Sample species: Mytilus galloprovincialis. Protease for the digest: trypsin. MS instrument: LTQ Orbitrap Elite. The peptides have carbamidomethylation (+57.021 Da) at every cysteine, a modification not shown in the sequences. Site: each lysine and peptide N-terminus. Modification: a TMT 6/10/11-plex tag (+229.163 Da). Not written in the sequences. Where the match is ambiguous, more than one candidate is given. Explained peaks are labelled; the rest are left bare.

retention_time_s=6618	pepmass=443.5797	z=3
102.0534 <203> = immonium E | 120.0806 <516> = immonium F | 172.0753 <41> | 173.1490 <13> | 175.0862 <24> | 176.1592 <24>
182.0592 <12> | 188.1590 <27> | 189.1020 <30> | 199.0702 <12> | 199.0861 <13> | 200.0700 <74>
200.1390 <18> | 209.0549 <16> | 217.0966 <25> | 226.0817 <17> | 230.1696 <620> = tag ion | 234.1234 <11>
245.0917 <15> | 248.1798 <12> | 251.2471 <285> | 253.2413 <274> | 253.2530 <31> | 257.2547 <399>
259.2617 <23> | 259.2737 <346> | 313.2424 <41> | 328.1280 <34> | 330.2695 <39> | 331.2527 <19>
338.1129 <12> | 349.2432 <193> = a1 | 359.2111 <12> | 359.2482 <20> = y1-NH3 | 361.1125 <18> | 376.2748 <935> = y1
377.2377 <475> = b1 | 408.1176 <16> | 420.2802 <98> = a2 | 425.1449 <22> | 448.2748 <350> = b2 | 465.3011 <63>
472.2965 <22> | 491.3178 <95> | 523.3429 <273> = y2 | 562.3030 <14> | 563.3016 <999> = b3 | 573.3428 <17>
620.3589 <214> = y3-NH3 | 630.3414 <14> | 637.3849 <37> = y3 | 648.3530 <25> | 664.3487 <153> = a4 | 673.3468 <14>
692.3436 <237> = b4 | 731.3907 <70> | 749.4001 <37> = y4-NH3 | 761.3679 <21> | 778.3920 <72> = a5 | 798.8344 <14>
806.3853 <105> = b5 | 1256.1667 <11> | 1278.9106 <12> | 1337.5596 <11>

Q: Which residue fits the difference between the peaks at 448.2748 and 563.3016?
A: The gap is 115.0268, which matches aspartate (D), residue mass 115.0269.

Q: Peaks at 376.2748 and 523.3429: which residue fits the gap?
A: The observed gap, 147.0681, agrees with the residue mass of phenylalanine (F), 147.0684.

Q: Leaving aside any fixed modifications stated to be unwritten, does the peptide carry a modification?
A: None.

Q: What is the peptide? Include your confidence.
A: FADENFK
Estimated probability: 0.99
Also possible: none found

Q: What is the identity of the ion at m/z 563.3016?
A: m/z 563.3016, ion b3, the first 3 residues (FAD), charge 1+.